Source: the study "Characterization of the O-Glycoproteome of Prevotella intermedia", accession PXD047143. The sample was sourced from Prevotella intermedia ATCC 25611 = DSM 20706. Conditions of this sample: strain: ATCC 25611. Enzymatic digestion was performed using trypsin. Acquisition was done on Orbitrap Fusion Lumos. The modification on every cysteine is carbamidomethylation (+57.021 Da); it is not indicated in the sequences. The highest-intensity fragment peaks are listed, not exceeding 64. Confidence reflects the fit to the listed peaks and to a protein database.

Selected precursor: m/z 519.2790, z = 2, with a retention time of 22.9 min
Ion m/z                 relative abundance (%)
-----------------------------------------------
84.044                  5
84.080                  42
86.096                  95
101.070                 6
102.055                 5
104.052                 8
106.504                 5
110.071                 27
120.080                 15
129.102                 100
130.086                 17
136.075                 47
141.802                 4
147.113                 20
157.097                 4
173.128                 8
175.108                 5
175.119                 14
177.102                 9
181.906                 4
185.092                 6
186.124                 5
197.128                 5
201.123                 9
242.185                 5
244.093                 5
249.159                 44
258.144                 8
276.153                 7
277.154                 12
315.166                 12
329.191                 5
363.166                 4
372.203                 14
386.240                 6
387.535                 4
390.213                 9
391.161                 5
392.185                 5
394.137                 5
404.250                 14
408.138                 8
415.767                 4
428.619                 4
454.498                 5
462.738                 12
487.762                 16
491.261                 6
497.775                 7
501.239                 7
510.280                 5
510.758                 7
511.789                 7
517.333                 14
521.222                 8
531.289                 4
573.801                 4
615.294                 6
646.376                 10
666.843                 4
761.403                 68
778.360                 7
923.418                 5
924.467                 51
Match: IYDEIKEK (prob. 99%)
Modified residues: none
Bond coverage: 7 of 7
Order not shown by the fragments: none
Ions assigned:
84.044  immonium E-H2O
84.080  immonium K-NH3
86.096  immonium L/I
102.055  immonium E
129.102  y1-H2O+
130.086  y1-NH3+
136.075  immonium Y
147.113  y1+
242.185  internal-IK
249.159  a2+
258.144  y2-H2O+
276.153  y2+
277.154  b2+
372.203  y6-H2O++
386.240  y3-H2O+
392.185  b3+
404.250  y3+
408.138  internal-YDE
462.738  y7++
510.280  prec-H2O++
517.333  y4+
521.222  b4+
646.376  y5+
761.403  y6+
924.467  y7+